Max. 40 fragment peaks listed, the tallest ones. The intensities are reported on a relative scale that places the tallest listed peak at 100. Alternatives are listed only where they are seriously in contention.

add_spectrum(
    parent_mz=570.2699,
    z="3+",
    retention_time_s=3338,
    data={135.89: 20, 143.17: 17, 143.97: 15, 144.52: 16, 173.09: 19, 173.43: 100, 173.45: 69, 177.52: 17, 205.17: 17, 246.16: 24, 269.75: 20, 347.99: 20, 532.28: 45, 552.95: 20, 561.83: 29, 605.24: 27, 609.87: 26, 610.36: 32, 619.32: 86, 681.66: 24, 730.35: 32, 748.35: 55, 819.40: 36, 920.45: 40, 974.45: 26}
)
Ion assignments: 173.09 [internal-TA], 246.16 [y2], 532.28 [y5], 605.24 [b6], 619.32 [y6], 730.35 [y7-H2O], 748.35 [y7], 819.40 [y8], 920.45 [y9], 974.45 [y10-NH3]
Hits: {"SC[+57.0215]QTAGIATAESSAQAR": "fairly confident, 90%"}
PTMs: carbamidomethylation on C2
Monoisotopic mass: 1707.7846 Da
Intensity explained: 47%
Bonds covered: 7 of 16
Taxon: Mus musculus
Precursor neutral mass: 1707.788 Da
Order not shown by the fragments: S1-G6, I7-A8, S13-Q15, A16-R17

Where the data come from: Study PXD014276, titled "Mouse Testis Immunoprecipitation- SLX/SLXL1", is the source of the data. Organism(s): Mus musculus. Sample details: material: testis lysate; treatment: SLX/SLXL1 antibody immunoprecipitation. Proteins were proteolysed with trypsin. Ion dissociation was performed by HCD.